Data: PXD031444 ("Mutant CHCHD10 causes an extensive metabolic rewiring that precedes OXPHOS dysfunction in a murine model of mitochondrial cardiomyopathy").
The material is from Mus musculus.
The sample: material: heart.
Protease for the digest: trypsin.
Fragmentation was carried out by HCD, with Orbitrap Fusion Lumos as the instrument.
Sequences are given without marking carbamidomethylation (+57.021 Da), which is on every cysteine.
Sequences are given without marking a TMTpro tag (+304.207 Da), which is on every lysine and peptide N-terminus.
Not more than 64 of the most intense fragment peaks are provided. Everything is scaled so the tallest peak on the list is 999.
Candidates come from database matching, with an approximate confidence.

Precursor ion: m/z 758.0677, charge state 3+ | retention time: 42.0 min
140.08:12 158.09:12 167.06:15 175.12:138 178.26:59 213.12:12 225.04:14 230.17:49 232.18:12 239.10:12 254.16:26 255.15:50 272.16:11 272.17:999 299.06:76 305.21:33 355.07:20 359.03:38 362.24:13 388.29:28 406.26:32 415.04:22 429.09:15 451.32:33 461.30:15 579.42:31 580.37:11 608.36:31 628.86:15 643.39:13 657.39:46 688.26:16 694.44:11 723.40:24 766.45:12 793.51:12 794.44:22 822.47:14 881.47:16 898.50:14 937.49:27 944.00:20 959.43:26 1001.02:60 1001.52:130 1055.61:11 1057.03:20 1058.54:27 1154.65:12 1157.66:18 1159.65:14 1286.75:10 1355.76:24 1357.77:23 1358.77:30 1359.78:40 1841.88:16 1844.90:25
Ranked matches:
  TTTWSKPTMQDDPR, 0.99
Modifications: only the fixed ones
Formula: C86[13C]14H160N22[15N]4O31S
Theoretical neutral mass: 2271.1815 Da
Error: -0.1 ppm
Share of listed intensity explained: 65%
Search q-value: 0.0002
Protein: E3 ubiquitin-protein ligase NEDD4 (Nedd4, P46935)
Position in protein: 430-443
Organism: Mus musculus
Neutral mass: 2271.181 Da
Ion assignments: 158.09: y1-NH3; 175.12: y1; 254.16: y2-H2O; 255.15: y2-NH3; 272.17: y2; 305.21: whole tag; 406.26: b1; 580.37: a3; 608.36: b3; 657.39: b6²⁺; 688.26: internal-PTMQDD; 766.45: a4; 794.44: b4; 881.47: b5; 959.43: y8; 1001.02: b12²⁺; 1001.52: b12²⁺ 13C